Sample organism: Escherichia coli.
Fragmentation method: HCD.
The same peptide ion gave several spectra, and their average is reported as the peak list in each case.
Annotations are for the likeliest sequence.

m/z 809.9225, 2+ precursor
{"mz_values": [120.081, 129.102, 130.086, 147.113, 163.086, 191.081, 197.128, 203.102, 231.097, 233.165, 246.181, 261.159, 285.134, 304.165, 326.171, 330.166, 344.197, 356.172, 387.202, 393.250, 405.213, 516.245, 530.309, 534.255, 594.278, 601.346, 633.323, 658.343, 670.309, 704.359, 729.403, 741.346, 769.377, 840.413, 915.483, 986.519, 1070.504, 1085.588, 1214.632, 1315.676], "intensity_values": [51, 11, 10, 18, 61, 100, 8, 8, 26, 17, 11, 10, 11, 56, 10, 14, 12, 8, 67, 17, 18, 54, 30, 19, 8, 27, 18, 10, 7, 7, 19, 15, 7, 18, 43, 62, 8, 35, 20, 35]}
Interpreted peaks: 147.113 y1, 246.181 y2, 393.250 y3, 530.309 y4, 601.346 y5, 729.403 y6, 915.483 y7, 986.519 y8, 1085.588 y9, 1214.632 y10, 1315.676 y11, 658.343 y11++, 191.081 b1, 304.165 b2, 405.213 b3, 534.255 b4, 633.323 b5, 704.359 b6, 129.102 y1-H2O, 130.086 y1-NH3, 387.202 b3-H2O, 516.245 b4-H2O, 163.086 a1, 203.102 internal-TE-CO, 231.097 internal-TE, 285.134 internal-HF, 330.166 internal-TEV, 356.172 internal-AHF, 120.081 immonium F
Peptide matches:
  (+43.01)-FITEVAWQAHFVK	99%
Mods: carbamylation on the N-terminus
Calculated mass: 1617.8304 Da
Bonds covered: 12 of 12
Residues whose order the peaks leave open: none